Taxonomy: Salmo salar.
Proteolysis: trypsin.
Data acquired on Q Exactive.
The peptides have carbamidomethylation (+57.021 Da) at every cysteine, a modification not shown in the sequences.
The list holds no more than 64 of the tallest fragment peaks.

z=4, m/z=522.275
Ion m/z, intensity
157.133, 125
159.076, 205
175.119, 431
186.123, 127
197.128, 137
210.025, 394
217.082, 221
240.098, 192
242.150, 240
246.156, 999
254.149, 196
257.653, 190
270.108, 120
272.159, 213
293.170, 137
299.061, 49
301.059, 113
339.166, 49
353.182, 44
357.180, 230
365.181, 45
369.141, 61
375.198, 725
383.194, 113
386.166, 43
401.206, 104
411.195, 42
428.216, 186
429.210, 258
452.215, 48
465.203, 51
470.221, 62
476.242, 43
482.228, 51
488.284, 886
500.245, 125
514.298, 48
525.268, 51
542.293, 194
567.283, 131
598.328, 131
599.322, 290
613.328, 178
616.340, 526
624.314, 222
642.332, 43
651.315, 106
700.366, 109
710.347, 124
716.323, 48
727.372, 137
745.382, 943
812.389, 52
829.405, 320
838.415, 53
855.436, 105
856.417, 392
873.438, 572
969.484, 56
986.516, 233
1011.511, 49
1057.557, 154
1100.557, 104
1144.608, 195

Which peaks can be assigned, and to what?
175.119 y1 +R, 246.156 y2 +A, 375.198 y3 +E, 488.284 y4 +L, 616.340 y5 +Q, 745.382 y6 +E, 873.438 y7 +Q, 986.516 y8 +L, 1057.557 y9 +A, 186.123 b2 +GK, 429.210 b4 +NE, 542.293 b5 +I, 613.328 b6 +A, 700.366 b7 +S, 829.405 b8 +E, 1100.557 b11 +ISA, 598.328 y5-H2O, 727.372 y6-H2O, 855.436 y7-H2O, 856.417 y7-NH3, 428.216 y7-H2O++, 411.195 b4-H2O, 525.268 b5-NH3, 1011.511 b10-H2O, 514.298 a5, 159.076 internal AS, 217.082 internal SE, 242.150 internal LQ, 254.149 internal IAS-H2O, 272.159 internal IAS, 339.166 internal NEI-H2O, 357.180 internal NEI, 386.166 internal QEQ

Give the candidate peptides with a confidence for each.
1. GKNEIASEISALQEQLEAR 0.99